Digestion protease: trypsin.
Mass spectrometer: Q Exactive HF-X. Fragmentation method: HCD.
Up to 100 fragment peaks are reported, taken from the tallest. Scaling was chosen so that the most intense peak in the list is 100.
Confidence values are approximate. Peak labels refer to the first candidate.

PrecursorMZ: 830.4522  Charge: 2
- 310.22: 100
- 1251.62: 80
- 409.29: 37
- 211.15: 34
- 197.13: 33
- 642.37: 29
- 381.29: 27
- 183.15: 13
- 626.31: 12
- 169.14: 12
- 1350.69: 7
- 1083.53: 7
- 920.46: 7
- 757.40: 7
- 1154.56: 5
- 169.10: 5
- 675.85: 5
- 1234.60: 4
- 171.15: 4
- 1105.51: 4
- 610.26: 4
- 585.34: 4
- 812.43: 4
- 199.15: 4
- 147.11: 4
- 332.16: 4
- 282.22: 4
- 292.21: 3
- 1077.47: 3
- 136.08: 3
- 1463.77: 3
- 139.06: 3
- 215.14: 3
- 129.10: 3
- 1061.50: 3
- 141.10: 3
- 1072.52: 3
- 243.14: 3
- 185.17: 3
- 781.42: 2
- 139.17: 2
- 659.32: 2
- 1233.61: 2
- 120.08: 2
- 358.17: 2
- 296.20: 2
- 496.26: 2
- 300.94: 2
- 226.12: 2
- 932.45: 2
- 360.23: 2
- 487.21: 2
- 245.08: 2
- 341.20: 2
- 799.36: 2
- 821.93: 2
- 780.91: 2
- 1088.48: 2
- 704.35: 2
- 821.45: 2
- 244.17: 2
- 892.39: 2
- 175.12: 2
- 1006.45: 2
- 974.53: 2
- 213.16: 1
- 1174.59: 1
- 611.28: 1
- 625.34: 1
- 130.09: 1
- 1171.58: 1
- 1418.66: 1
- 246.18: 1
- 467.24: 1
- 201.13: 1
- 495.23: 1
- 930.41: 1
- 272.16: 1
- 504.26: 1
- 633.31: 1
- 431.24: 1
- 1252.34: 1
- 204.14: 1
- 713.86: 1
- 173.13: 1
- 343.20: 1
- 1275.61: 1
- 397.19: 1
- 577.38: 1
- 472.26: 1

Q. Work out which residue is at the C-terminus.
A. Lysine, i.e. K.

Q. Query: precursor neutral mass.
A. (m/z − 1.00728) × 2 = 1658.890 Da.

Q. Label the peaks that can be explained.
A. y1 +K at 147.11, y2 +V at 246.18, y3 +N at 360.23, y5 +PQ at 585.34, y6 +G at 642.37, y7 +D at 757.40, y8 +Y at 920.46, y9 +Y at 1083.53, y10 +A at 1154.56, y11 +P at 1251.62, y11++ at 626.31, y12 +V at 1350.69, y12++ at 675.85, y13 +I at 1463.77, y14++ +P at 780.91, b2 +VP at 197.13, b3 +I at 310.22, b4 +V at 409.29, b6 +PA at 577.38, y1-H2O at 129.10, y1-NH3 at 130.09, y3-NH3 at 343.20, y6-NH3 at 625.34, y11-H2O at 1233.61, y11-NH3 at 1234.60, b3-H2O at 292.21, a2 at 169.14, a3 at 282.22, a4 at 381.29, precursor-H2O++ at 821.45, internal PA-CO at 141.10, internal PA at 169.10, internal PI-CO at 183.15, internal IV-CO at 185.17, internal PI at 211.15, internal IV at 213.16, internal PQ at 226.12, internal PAY at 332.16, internal GPQN at 397.19, internal VPAY at 431.24, internal PAYY at 495.23, internal PAYYD at 610.26, Y immonium at 136.08

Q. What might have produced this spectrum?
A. {"VPIVPAYYDGPQNVK": "99%"}
Looks chimeric with: TVAFAVGDGALPSNEGR, charge 2, m/z 830.93; its peaks: y1 at 175.12, b2 at 201.13, b3 at 272.16, y6 at 659.32, y11 at 1072.52, y12 at 1171.58